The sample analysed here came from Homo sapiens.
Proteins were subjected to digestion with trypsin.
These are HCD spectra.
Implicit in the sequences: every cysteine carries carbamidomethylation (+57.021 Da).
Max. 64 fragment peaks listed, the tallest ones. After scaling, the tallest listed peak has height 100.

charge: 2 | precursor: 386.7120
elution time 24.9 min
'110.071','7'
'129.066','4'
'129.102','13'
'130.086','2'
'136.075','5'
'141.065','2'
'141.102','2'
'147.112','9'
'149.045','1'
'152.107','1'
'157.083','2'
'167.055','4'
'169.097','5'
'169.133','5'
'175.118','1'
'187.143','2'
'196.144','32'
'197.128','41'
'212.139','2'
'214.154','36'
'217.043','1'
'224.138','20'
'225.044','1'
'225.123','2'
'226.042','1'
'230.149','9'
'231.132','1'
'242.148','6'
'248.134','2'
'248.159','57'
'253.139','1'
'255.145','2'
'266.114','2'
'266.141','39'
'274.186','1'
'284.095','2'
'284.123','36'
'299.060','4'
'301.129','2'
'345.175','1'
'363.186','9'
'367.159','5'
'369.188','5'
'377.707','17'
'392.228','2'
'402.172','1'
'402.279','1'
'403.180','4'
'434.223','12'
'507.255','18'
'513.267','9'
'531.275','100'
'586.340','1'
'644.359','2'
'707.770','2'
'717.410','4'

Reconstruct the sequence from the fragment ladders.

The precursor's neutral mass is 771.409 Da, given m/z 386.7120 and charge 2+.

Reading from the C-terminal end, the y series starts at water plus a proton (19.018):
y1 147.112: +128.094 = K
y2 248.159: +101.047 = T
y3 363.186: +115.027 = D
y4 434.223: +71.037 = A
y5 531.275: +97.052 = P
y6 644.359: +113.084 = L/I
From the final y ion to the full peptide (MH+): 128.06 = Q

It matches QLPADTK, which is 771.413 Da by calculation. The masses do not tell L from I, so that choice is not read from the ladders.

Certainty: 99%
Interpreted peaks:
129.102: y1-H2O
130.086: y1-NH3
141.102: internal-PA-CO
147.112: y1
169.097: internal-PA
214.154: a2
224.138: b2-H2O
225.123: b2-NH3
230.149: y2-H2O
231.132: y2-NH3
242.148: b2
248.159: y2
266.141: y5++
284.123: internal-PAD
345.175: y3-H2O
363.186: y3
377.707: precursor-H2O++
392.228: b4-H2O
434.223: y4
507.255: b5-H2O
513.267: y5-H2O
531.275: y5
644.359: y6